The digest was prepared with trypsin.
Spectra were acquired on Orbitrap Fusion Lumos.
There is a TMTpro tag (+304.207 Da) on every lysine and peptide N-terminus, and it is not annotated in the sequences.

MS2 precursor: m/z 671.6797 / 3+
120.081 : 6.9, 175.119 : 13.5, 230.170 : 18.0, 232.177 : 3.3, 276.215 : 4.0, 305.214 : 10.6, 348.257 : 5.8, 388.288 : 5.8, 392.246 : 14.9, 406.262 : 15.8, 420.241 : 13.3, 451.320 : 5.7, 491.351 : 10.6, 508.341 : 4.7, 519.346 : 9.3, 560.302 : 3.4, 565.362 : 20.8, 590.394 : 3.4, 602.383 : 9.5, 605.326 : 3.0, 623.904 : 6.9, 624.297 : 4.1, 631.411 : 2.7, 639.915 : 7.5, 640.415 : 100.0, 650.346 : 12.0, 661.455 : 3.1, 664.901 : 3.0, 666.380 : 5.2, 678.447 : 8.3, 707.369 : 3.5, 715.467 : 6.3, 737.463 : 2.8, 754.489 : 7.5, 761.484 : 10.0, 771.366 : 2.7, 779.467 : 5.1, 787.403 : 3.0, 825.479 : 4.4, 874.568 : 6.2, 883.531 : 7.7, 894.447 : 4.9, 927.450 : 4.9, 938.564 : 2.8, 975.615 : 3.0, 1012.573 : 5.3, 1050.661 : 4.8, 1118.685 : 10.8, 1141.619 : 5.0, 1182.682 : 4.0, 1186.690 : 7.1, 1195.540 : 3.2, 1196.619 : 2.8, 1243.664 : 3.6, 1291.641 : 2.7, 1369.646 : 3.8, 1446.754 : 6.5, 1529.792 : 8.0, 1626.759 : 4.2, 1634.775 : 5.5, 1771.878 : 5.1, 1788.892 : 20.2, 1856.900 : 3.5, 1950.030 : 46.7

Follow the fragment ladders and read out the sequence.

Given a precursor m/z of 671.6797 and a charge of 3+, the neutral mass equals 2012.017 Da.

Starting from water plus a proton (19.018), the y series reads from the C-terminus:
y1 175.119: +156.101 = R
y3 754.489: +579.370 = a mass that would fit F + K(+304.21)
y4 883.531: +129.042 = E
y5 1012.573: +129.042 = E
y6 1141.619: +129.046 = E
y(n) 1446.754: +305.135 = a gap (residues unknown)
Delta (MH+ - last y): 566.27 = a mass that would fit D + M(+15.99), or M + M, after taking off the terminal +304.21

Reading from the N-terminal end, the b series starts at a proton (1.007):
b1 420.241: +419.234 = D with the terminal +304.21
b3 624.297: +204.056 = a mass that would fit C + T, or G + M(+15.99)
b4 771.366: +147.069 = F

Between the cleavages of b 420.241 and y 1446.754, by the precursor mass: 147.04 = M(+15.99)
Between the cleavages of b 624.297 and y 1446.754, by the precursor mass: 57.02 = G
Between the cleavages of b 771.366 and y 1141.619, by the precursor mass: 101.05 = T

Partial sequence: DM[+15.9949]GFTEEE[579.370]R.

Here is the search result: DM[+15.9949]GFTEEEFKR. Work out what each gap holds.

579.370 Da is FK[+304.2071], whose residues add up to 579.371.
Peptide mass: 2012.017 Da (calculated).

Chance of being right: 99%
Assigned peaks:
* 120.081 = immonium F
* 175.119 = y1
* 305.214 = whole tag
* 392.246 = a1
* 420.241 = b1
* 560.302 = b3-CH4SO
* 590.394 = y2-NH3
* 624.297 = b3
* 650.346 = precursor-CH4SO^3
* 707.369 = b4-CH4SO
* 737.463 = y3-NH3
* 754.489 = y3
* 771.366 = b4
* 883.531 = y4
* 1012.573 = y5
* 1141.619 = y6
* 1195.540 = b8-CH4SO
* 1446.754 = y9
* 1529.792 = y10-CH4SO